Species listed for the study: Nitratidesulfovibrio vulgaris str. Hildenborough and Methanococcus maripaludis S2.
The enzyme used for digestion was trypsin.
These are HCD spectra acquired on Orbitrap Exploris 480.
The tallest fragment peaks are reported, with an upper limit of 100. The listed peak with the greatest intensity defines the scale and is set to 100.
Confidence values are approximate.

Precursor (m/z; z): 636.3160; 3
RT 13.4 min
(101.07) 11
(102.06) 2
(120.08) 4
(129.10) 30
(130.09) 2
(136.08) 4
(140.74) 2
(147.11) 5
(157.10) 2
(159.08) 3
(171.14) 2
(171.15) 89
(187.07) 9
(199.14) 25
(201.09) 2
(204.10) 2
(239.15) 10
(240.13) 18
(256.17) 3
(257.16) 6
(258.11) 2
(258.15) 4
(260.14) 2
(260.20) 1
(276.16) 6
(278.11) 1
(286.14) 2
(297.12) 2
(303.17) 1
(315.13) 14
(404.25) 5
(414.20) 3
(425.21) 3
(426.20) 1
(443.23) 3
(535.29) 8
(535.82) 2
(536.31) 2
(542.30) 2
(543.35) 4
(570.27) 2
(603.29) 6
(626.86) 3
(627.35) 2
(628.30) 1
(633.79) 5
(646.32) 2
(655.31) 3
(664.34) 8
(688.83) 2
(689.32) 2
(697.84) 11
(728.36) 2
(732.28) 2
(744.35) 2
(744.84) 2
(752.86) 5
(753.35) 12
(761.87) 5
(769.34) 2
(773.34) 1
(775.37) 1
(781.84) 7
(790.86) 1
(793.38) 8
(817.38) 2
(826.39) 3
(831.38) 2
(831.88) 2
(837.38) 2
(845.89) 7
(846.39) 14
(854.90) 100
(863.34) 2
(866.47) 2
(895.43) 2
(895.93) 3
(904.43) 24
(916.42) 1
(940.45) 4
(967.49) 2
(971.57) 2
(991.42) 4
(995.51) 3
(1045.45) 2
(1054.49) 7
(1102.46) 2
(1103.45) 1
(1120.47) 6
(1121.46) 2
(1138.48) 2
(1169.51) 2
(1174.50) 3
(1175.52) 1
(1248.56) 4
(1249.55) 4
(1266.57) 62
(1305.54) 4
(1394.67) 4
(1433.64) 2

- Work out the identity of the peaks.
  y14++: 854.90
a2: 171.15
y10: 1266.57
y1-H2O: 129.10
b2: 199.14
y15++: 904.43
int(GEQ): 315.13
y14-NH3++: 846.39
y12-NH3++: 753.35
imm(Q): 101.07
y11++: 697.84
int(GE): 187.07
y6: 793.38
y4: 535.29
y5: 664.34
y8: 1054.49
y14-H2O++: 845.89
int(QK): 257.16
y2: 276.16
y15+++: 603.29
y3: 404.25
y1: 147.11
y10++: 633.79
y12++: 761.87
y12-H2O++: 752.86
y2-H2O: 258.15
y10-NH3: 1249.55
y11: 1394.67
y10-H2O: 1248.56
imm(F): 120.08
y7: 940.45
int(GE-CO): 159.08
int(VGEQ): 414.20
y15-NH3++: 895.93
y13++: 826.39
int(GEQK): 443.23
b3: 256.17
y13-H2O++: 817.38
y11-NH3++: 689.32
y1-NH3: 130.09
y14+++: 570.27
int(EQ): 258.11
y9: 1169.51
int(PDNFEE): 732.28
int(VGE): 286.14
y15-H2O++: 895.43
imm(E): 102.06
int(GEQ-H2O): 297.12
int(MK): 260.14
b9: 967.49
int(VG): 157.10
y5-H2O: 646.32
y11-H2O++: 688.83
y6-H2O: 775.37

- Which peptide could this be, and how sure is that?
  VVGEQKPDNFEEMKEK
ID confidence: 99%
Alternative assignments: none